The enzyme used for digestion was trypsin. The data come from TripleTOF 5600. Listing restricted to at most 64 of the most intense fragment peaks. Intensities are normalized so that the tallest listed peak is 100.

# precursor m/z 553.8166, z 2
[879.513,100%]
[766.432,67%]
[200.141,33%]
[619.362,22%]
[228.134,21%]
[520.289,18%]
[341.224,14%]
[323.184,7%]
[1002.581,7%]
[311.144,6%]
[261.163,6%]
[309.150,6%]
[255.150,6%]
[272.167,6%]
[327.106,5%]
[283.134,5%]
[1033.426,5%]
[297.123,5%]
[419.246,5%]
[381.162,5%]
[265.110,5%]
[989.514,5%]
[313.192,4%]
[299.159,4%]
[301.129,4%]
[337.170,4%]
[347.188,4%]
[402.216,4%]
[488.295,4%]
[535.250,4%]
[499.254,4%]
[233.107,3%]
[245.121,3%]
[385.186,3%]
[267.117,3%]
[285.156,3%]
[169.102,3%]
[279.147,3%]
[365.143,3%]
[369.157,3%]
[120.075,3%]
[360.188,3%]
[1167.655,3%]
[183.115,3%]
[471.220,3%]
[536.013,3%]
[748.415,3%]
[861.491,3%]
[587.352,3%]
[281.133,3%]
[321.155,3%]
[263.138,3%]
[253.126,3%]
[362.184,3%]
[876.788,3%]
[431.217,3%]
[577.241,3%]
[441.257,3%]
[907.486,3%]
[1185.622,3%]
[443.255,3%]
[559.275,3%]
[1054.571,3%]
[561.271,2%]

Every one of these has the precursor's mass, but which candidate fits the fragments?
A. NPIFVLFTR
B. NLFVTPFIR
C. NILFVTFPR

Option C.

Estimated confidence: 90%
Fragment assignments:
200.141: a2
228.134: b2
255.150: y2-NH3
261.163: internal-LF
272.167: y2
341.224: b3
402.216: y3-NH3
419.246: y3
488.295: b4
520.289: y4
587.352: b5
619.362: y5
748.415: y6-H2O
766.432: y6
861.491: y7-H2O
879.513: y7